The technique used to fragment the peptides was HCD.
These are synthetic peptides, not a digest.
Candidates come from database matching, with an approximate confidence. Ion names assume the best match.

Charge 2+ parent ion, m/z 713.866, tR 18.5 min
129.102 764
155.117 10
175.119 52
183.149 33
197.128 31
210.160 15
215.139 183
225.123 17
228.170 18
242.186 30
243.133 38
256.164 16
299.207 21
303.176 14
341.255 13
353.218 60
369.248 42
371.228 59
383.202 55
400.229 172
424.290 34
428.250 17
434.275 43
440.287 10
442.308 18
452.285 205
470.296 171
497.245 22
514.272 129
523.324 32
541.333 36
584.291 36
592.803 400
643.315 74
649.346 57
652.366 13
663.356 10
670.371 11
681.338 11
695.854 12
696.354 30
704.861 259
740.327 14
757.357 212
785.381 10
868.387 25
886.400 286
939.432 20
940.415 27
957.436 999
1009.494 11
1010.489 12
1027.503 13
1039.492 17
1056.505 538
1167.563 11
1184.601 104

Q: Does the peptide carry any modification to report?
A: Nope.

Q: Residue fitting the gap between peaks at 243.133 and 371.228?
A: It works out to 128.095, which fits lysine (K) (residue mass 128.095).

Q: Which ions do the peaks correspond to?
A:
m/z 175.119: y1
m/z 215.139: a2
m/z 225.123: b2-H2O
m/z 228.170: int. KV
m/z 242.186: int. IK
m/z 243.133: b2
m/z 299.207: int. KVA
m/z 303.176: y3
m/z 341.255: int. IKV
m/z 353.218: b3-H2O
m/z 371.228: b3
m/z 383.202: y4-NH3
m/z 400.229: y4
m/z 428.250: int. KVAE
m/z 452.285: b4-H2O
m/z 470.296: b4
m/z 497.245: y5-NH3
m/z 514.272: y5
m/z 523.324: b5-H2O
m/z 541.333: b5
m/z 584.291: y11-NH3^2
m/z 592.803: y11^2
m/z 643.315: y6
m/z 649.346: y12^2
m/z 652.366: b6-H2O
m/z 670.371: b6
m/z 704.861: p-H2O^2
m/z 740.327: y7-NH3
m/z 757.357: y7
m/z 868.387: y8-H2O
m/z 886.400: y8
m/z 939.432: y9-H2O
m/z 940.415: y9-NH3
m/z 957.436: y9
m/z 1009.494: b9-H2O
m/z 1010.489: b9-H2O M+1
m/z 1027.503: b9
m/z 1056.505: y10
m/z 1167.563: y11-NH3
m/z 1184.601: y11

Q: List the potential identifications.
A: EIKVAENENPGAR - near certain

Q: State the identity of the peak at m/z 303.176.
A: m/z: 303.176 | Ion: y3 | Description: the last 3 residues (GAR), charge 1+

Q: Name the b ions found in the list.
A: b2, b3, b4, b5, b6 and b9.

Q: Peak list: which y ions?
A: y1, y3, y4, y5, y6, y7, y8, y9, y10, y11 and y12.